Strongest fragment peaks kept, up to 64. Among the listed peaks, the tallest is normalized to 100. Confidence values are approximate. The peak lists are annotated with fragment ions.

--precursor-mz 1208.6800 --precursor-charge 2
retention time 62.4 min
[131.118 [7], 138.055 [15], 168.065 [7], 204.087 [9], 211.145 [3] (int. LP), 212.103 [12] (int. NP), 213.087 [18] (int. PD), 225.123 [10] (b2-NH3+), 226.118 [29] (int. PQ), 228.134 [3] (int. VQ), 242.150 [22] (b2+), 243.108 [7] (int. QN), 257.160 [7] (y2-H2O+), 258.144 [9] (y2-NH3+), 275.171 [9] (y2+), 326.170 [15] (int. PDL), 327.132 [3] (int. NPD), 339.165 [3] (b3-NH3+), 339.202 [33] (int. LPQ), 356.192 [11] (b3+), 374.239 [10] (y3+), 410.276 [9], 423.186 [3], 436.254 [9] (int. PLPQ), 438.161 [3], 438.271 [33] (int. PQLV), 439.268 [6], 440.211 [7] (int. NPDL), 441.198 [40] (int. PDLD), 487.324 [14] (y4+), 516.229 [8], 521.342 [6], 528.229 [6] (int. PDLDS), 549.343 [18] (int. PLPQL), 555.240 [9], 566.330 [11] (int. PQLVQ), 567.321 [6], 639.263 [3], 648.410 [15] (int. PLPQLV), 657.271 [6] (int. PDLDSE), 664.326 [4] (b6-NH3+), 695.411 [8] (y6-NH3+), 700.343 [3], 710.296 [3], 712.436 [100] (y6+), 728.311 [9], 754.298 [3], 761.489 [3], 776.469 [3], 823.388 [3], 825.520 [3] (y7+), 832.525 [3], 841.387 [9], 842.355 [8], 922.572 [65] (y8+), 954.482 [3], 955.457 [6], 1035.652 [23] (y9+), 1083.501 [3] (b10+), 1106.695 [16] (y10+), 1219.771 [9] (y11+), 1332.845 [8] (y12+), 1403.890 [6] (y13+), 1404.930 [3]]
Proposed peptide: LQNPDLDSEALLALPLPQLVQK via the M+1 peak (strong)
PTMs: none; Molecular formula: C109H183N27O34; Calculated mass: 2414.3421 Da; Share of listed intensity explained: 80%; Organism: Homo sapiens; Order not shown by the fragments: L1-Q2, P4-E9, P17-Q18, Q21-K22

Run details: The sample originates from Homo sapiens. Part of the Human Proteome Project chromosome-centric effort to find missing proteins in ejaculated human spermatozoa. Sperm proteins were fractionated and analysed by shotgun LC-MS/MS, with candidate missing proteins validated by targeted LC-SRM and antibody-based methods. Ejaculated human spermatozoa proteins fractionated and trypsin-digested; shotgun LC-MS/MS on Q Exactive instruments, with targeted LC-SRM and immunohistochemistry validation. Sample details: material: ejaculated spermatozoa. Digested with trypsin. Fragmentation by HCD.